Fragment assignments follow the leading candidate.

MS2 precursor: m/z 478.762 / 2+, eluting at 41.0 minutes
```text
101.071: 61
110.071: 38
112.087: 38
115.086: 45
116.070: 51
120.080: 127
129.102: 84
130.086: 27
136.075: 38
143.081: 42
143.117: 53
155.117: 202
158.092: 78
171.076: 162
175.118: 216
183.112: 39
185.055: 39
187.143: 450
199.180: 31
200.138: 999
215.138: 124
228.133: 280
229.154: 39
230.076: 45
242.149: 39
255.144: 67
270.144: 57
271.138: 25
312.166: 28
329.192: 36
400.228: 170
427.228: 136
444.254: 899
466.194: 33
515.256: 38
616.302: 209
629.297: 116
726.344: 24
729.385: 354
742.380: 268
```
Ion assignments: 175.118 (y1); 329.192 (y3); 400.228 (y4); 515.256 (y5); 629.297 (y6); 742.380 (y7); 215.138 (b2); 158.092 (y1-NH3); 255.144 (y2-NH3); 312.166 (y3-NH3); 187.143 (a2); 112.087 (imm. R-NH3)
Best hit: TLLNDAGPR
Estimated confidence: confident, 99%
Modified residues: none | Elemental formula: C40H69N13O14 | Calculated mass: 955.5087 Da | Matched intensity: 28% | Protein: Bm2739 (bma-hrpl-1, A0A0I9N3M8) | Precursor neutral mass: 955.509 Da | Order taken from the database: T1-L2, G7-P8

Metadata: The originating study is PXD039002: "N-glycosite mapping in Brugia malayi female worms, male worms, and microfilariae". Organism of origin: Brugia malayi. Experimental condition: material: microfilariae; time: microfilariae; treatment: PNGase F deglycosylation in 18O water; extract: total tryptic peptides (no enrichment). The proteins had been digested by trypsin. Recorded with HCD fragmentation (instrument: Q Exactive).